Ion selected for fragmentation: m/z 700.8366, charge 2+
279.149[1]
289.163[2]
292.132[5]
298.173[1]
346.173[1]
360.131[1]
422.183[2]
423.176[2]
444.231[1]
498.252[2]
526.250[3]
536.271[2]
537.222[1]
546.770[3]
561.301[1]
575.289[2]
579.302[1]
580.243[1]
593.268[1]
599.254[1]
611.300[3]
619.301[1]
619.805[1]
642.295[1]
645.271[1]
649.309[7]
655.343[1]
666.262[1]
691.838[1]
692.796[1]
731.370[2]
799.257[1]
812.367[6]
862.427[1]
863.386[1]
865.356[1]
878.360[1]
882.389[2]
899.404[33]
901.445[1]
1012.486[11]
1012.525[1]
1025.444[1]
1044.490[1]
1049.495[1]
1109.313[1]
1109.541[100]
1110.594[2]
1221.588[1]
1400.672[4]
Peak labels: 422.183 (y3 +C(cam)SR), 649.309 (y5 +NL), 812.367 (y6 +Y), 899.404 (y7 +S), 1012.486 (y8 +I), 1109.541 (y9 +P), 619.301 (y10^2 +Q), 292.132 (b2 +YQ), 882.389 (y7-NH3), 546.770 (y9-NH3^2), 691.838 (p-H2O^2), 1400.672 (p), 619.805 (y10^2+i)
Putative peptide: YQPISYNLC(cam)SR, probability 99%
Theoretical neutral mass: 1399.6554 Da; Intensity explained: 77%; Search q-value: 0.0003; Neutral mass: 1399.659 Da; Residues whose order the peaks leave open: N7-L8, C9-R11

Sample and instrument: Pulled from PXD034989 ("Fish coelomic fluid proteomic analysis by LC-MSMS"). The digesting enzyme was trypsin. The instrument in this experiment was timsTOF Pro.